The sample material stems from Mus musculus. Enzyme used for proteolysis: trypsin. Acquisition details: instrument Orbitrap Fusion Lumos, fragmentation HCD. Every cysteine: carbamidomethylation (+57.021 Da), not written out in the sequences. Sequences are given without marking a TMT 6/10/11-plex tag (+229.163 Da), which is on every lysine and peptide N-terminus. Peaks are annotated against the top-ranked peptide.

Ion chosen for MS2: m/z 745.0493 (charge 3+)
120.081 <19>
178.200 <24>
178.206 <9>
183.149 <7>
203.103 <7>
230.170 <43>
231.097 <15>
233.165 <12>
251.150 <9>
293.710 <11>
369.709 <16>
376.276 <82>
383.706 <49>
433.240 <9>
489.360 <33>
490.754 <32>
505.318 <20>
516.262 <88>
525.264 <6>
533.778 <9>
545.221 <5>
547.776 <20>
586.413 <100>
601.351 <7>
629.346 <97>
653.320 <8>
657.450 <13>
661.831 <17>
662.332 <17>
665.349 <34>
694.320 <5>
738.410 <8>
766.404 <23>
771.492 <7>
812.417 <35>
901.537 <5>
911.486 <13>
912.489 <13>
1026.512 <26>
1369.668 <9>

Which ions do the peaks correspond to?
{"y1": 376.28, "y2": 505.32, "y3": 665.35, "y4": 812.42, "y5": 911.49, "y6": 1026.51, "b3": 516.26, "b4": 629.35, "b5": 766.40, "b5(2+)": 383.71, "b6(2+)": 433.24, "b7(2+)": 490.75, "b8(2+)": 547.78, "b10(2+)": 661.83, "b10-17(2+)": 653.32, "a4": 601.35, "a5": 738.41, "int LH": 251.15, "imm(F)": 120.08, "tag ion": 230.17, "b10(2+) iso1": 662.33, "y5 iso1": 912.49}

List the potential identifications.
NGDLHVDNIDVFCEK
Confidence: 0.99

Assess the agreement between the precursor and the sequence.
Computed m/z 745.0490, giving +0.5 ppm error.